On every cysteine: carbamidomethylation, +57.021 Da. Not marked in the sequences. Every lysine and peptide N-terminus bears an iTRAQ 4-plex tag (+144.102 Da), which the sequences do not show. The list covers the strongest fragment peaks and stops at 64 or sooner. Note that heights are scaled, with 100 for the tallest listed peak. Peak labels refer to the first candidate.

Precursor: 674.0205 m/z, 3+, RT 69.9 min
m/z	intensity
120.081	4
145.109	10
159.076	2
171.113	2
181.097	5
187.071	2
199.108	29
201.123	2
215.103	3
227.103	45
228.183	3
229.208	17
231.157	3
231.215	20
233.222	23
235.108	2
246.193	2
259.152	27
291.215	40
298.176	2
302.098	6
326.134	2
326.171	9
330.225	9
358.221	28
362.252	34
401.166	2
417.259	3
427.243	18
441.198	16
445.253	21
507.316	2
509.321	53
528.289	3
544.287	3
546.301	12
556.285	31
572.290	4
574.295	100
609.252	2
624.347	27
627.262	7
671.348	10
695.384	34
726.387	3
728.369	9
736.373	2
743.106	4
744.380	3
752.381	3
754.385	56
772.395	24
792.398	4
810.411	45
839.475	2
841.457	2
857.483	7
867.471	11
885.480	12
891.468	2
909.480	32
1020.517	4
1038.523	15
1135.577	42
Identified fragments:
imm F 120.081
cleaved tag 145.109
DA-CO internal 159.076
PT-CO internal 171.113
PT-H2O internal 181.097
DA internal 187.071
PT internal 199.108
VD internal 215.103
EP internal 227.103
a1 231.157
b1 259.152
y1 291.215
DAD internal 302.098
PEV internal 326.171
a2 330.225
b2 358.221
y2 362.252
VDAD internal 401.166
a3 417.259
b3-H2O 427.243
PEVD internal 441.198
b3 445.253
y3 509.321
a4 546.301
b4-H2O 556.285
b4 574.295
y4 624.347
PEVDAD internal 627.262
b5 671.348
y5 695.384
b6-H2O 754.385
b6 772.395
y6-H2O 792.398
y6 810.411
a7 857.483
b7-H2O 867.471
b7 885.480
y7-H2O 891.468
y7 909.480
y8-H2O 1020.517
y8 1038.523
y9 1135.577
Likeliest peptide: NVSEPTLPEVDADFAK [99%]
Modifications: only the fixed ones
Backbone bonds with an ion: 15 of 15
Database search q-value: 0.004
From protein: Trigger factor (tig, Q5F915)
Protein positions: 240-255
Neutral mass: 2019.040 Da
Specificity: one end was not made by the enzyme
Order not shown by the fragments: none

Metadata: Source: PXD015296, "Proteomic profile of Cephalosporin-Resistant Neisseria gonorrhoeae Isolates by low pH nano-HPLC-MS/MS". The sample derives from Neisseria gonorrhoeae. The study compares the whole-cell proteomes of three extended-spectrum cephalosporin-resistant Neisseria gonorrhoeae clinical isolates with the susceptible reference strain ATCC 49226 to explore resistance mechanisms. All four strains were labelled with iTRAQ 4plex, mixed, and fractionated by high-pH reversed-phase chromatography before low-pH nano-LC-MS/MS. Experimental condition: material: cells; medium: GC agar; time: 20 h growth; extract: whole-cell lysate, tryptic peptides; itraq channels: reference strain ATCC 49226 (114) and three cephalosporin-resistant clinical isolates (115, 116, 117). Proteins were proteolysed with trypsin. Spectra from Q Exactive.